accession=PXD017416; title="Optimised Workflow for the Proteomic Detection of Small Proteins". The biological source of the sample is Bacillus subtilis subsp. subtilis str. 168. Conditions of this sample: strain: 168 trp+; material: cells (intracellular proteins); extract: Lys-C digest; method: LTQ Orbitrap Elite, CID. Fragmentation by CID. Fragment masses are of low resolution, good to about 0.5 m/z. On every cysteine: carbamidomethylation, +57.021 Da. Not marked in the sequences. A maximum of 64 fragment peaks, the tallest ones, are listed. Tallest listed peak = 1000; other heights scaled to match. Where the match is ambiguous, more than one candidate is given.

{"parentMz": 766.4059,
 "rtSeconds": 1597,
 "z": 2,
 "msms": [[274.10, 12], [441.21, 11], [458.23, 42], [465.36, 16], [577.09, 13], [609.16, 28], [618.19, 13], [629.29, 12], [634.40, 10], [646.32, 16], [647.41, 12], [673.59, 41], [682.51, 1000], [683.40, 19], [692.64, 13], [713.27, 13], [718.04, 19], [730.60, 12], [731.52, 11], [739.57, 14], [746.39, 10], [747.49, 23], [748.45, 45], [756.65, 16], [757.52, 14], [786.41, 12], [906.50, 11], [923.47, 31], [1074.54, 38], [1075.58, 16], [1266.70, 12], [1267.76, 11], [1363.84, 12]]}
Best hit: PAPPFVHNTLPGRE [high, 99%]
PTMs: none | Formula: C70H106N20O19 | Precursor mass error: +1.9 ppm | Backbone bonds with an ion: 4 of 13 | Species: Bacillus subtilis
Assignments: y4 = 458.23, b6 = 609.16, y12-H2O++ = 673.59, y12++ = 682.51, b7 = 746.39, y8 = 923.47, b10 = 1074.54, b10 isotope = 1075.58